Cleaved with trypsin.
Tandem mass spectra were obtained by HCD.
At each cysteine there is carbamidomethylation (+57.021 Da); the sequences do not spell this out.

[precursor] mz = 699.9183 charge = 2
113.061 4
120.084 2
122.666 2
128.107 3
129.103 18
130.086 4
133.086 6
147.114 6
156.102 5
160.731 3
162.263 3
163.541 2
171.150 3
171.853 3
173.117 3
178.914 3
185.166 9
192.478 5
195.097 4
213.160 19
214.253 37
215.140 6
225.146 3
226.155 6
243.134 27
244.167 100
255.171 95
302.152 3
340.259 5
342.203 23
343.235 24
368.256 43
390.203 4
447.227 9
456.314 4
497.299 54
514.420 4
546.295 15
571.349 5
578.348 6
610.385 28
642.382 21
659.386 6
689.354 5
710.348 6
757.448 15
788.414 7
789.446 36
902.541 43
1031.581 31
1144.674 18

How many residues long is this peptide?
Number of residues: 12.

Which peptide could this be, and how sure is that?
(ac)-IVLELFADIVPK
Match probability: 99%
Runners-up: n/a

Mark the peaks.
128.107 = a1 | 129.103 = y1-H2O | 130.086 = y1-NH3 | 147.114 = y1 | 156.102 = b1 | 185.166 = int. VL-CO | 213.160 = int. VL | 215.140 = int. LE-CO | 226.155 = y2-H2O | 243.134 = int. LE | 244.167 = y2 | 255.171 = b2 | 340.259 = a3 | 342.203 = int. VLE | 343.235 = y3 | 368.256 = b3 | 390.203 = int. ELF | 447.227 = int. LFAD | 456.314 = y4 | 497.299 = b4 | 571.349 = y5 | 610.385 = b5 | 642.382 = y6 | 757.448 = b6 | 789.446 = y7 | 902.541 = y8 | 1031.581 = y9 | 1144.674 = y10